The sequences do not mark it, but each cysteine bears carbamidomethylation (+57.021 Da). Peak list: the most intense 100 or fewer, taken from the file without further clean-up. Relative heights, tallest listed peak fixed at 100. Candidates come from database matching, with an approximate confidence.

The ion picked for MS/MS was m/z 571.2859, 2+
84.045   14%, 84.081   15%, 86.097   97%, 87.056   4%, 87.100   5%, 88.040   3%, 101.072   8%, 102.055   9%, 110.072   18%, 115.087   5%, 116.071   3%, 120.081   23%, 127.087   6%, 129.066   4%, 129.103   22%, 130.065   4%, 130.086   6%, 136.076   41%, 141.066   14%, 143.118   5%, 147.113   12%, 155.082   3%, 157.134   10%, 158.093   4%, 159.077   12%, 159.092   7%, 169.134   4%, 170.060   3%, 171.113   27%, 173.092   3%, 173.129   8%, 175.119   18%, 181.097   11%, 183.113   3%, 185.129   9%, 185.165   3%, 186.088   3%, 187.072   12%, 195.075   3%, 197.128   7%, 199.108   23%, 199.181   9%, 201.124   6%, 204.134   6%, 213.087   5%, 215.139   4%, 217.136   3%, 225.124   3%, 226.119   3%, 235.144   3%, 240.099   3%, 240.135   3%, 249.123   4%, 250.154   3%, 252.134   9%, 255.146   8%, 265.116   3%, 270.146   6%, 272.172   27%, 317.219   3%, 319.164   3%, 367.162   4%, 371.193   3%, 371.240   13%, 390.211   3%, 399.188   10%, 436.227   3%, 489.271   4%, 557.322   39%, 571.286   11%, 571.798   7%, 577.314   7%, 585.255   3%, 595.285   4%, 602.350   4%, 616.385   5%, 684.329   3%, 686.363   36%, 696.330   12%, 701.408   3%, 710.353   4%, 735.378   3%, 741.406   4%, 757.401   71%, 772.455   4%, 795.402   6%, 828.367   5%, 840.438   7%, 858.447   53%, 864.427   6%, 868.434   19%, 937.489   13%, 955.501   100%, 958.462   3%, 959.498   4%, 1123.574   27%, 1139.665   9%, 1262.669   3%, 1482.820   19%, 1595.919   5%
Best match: ADPTAEWVPR [secure, 99%]
Modifications: none
Precursor mass error: +0.8 ppm
Intensity explained: 43%
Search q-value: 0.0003
Precursor neutral mass: 1140.557 Da
Order taken from the database: A1-D2
Assignments: imm(E-H2O) = 84.05, imm(D) = 88.04, imm(E) = 102.06, y1-NH3+ = 158.09, a2+ = 159.08, imm(W) = 159.09, y1+ = 175.12, b2+ = 187.07, internal PTA-H2O = 252.13, y2-NH3+ = 255.15, internal PTA = 270.15, y2+ = 272.17, b4-H2O+ = 367.16, y3+ = 371.24, internal PTAE = 399.19, y4+ = 557.32, parent++ = 571.29, b6+ = 585.26, y5+ = 686.36, y6+ = 757.40, y7-H2O+ = 840.44, y7+ = 858.45, y8-H2O+ = 937.49, y8+ = 955.50

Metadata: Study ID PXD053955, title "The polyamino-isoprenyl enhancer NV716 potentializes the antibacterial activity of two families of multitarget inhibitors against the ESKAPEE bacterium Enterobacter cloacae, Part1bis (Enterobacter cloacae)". The biological source of the sample is Enterobacter cloacae. Sample details: strain: ATCC 23355; material: cell lysate; extract: streptavidin enrichment of click-labelled proteins. Enzyme: trypsin. Data acquired on Q Exactive Plus. Multiply charged fragments may be listed at their singly charged m/z, since the data were charge-deconvoluted.